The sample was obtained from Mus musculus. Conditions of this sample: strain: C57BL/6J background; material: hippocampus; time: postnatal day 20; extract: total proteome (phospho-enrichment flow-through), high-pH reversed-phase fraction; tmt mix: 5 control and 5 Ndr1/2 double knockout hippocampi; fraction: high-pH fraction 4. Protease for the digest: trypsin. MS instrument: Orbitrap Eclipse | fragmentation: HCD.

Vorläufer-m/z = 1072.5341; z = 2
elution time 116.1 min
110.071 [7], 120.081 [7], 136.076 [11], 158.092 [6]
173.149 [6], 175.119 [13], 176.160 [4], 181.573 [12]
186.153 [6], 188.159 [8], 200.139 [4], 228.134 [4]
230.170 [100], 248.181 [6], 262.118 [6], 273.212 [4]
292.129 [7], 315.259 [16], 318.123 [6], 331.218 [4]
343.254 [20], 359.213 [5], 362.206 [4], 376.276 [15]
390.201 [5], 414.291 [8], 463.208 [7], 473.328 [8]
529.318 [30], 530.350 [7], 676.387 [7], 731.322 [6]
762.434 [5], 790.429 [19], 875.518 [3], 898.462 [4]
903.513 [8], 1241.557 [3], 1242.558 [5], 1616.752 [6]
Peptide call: [TMT6plex]-LADFNIYQVSTAEQC[Carbamidomethyl]R (0.99)
Modified residues: a TMT 6/10/11-plex tag on the N-terminus and carbamidomethylation on C15
Molecular formula: C90[13C]4H147N24[15N]O30S
Theoretical neutral mass: 2143.0571 Da
Matched intensity: 67%
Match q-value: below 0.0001
Protein match: Bridge-like lipid transfer protein family member 3B (Bltp3b, A2RSJ4)
Residues: 462-477
Observed mass: 2143.054 Da
Fragment matches: y1 +R (175.119), y3 +QC[Carbamidomethyl] (463.208), y10 (1241.557), b1 +[TMT6plex]-L (343.254), b2 +A (414.291), b3 +D (529.318), b4 +F (676.387), b5 +N (790.429), b6 +I (903.513), y1-NH3 (158.092), y2-NH3 (318.123), a1 (315.259), a5 (762.434), a6 (875.518), F immonium (120.081), Y immonium (136.076), intact tag (230.170), y10 iso1 (1242.558)